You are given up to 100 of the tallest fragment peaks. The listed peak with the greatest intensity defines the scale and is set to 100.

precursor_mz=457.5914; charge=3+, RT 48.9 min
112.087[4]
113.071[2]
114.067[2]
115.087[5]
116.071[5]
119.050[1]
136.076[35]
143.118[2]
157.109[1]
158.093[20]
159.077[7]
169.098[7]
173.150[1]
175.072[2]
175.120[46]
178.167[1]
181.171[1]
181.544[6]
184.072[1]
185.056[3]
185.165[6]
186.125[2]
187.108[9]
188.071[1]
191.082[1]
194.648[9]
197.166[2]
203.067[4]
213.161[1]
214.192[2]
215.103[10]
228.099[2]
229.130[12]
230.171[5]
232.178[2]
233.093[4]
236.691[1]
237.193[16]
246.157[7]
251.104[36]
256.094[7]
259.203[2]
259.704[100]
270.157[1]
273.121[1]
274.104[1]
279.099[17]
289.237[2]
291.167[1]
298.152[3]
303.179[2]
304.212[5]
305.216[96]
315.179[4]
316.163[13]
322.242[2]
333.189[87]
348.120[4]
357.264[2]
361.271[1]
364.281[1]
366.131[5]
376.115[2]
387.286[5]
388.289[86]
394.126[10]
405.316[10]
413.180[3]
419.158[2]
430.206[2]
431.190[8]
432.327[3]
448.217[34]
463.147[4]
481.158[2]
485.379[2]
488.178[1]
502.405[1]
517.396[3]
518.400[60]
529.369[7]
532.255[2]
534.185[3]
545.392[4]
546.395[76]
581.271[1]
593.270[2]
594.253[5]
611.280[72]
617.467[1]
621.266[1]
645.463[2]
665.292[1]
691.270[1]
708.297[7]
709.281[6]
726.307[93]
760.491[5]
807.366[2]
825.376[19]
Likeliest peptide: K[TMTpro]LVDYDSAR
Estimated confidence: moderate
Alternative assignments: [TMTpro]-KLVDYDSAR [very weak]
Precursor neutral mass: 1369.752 Da
Explained peaks, assuming the first: 305.216 is whole tag, 726.307 is y(6), 333.189 is y(3), 546.395 is b(2), 611.280 is y(5), 518.400 is a(2), 175.120 is y(1), 251.104 is internal-DY-CO, 136.076 is Y immonium, 448.217 is y(4), 158.093 is y(1)-NH3, 825.376 is y(7), 279.099 is internal-DY, 316.163 is y(3)-NH3, 229.130 is y(2)-NH3, 405.316 is a(1), 394.126 is internal-DYD, 215.103 is internal-VD, 187.108 is internal-VD-CO, 431.190 is y(4)-NH3, 246.157 is y(2), 256.094 is internal-DSA-H2O, 529.369 is b(2)-NH3, 159.077 is internal-SA, 708.297 is y(6)-H2O, 185.165 is internal-LV-CO, 709.281 is y(6)-NH3, 760.491 is b(4), 366.131 is internal-YDS, 594.253 is y(5)-NH3, 315.179 is y(3)-H2O, 203.067 is internal-DS, 112.087 is R-NH3 immonium, 348.120 is internal-YDS-H2O, 185.056 is internal-DS-H2O, 481.158 is internal-DYDS, 645.463 is b(3), 175.072 is internal-DS-CO, 807.366 is y(7)-H2O, 593.270 is y(5)-H2O, 430.206 is y(4)-H2O, 213.161 is internal-LV, 617.467 is a(3), 274.104 is internal-DSA, 157.109 is y(1)-H2O

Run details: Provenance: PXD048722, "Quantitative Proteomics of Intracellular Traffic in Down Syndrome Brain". Species sampled: Mus musculus. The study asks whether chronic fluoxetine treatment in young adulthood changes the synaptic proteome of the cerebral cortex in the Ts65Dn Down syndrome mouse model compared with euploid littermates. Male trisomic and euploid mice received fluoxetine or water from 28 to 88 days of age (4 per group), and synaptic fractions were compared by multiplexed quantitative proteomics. Recorded for this sample: strain: Ts65Dn x B6C3F1 offspring; material: cerebral cortex synaptic fraction; extract: Triton-insoluble synaptic fraction. For digestion, trypsin was used. Acquisition was done on Orbitrap Fusion.